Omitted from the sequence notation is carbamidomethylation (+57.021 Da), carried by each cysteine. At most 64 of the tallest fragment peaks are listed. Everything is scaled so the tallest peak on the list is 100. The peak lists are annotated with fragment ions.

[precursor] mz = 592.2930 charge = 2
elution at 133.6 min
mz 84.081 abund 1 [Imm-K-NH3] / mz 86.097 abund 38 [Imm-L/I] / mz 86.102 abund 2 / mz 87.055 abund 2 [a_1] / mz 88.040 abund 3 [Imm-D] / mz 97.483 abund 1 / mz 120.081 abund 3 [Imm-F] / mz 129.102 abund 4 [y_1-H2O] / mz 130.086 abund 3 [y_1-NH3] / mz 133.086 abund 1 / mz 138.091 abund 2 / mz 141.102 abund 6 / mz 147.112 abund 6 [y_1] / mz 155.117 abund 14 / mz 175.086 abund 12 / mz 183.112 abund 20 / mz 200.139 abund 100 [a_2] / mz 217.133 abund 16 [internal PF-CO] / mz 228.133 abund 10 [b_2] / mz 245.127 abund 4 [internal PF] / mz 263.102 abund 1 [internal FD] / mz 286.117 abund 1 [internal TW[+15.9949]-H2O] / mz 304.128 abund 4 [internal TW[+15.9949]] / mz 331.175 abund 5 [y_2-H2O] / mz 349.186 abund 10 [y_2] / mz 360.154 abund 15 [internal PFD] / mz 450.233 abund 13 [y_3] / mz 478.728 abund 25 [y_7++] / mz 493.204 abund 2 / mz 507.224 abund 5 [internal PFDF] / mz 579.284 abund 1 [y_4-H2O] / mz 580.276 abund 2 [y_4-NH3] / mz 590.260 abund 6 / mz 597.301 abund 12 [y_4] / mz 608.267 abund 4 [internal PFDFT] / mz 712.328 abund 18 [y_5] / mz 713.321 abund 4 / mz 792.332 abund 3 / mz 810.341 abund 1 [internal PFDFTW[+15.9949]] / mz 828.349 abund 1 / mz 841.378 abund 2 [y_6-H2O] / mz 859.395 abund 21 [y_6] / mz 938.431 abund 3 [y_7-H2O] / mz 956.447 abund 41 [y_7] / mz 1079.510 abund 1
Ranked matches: {"NLPFDFTW[+15.9949]K": 0.90}
PTMs: oxidation on W8 | Formula: C58H78N12O15 | Theoretical neutral mass: 1182.5710 Da | Precursor error: +0.4 ppm | Bonds covered: 7 of 8 | Organism: Mus musculus

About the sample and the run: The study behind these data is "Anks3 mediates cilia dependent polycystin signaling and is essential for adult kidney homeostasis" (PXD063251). The sample was obtained from Mus musculus. Sample conditions: strain: Pkd1 flox/flox; Pax8rtTA; TetOCre; material: primary kidney cell culture; extract: anti-Anks3 immunoprecipitate, 75 kDa gel band. Protease: trypsin. Analysis was carried out on Q Exactive Plus.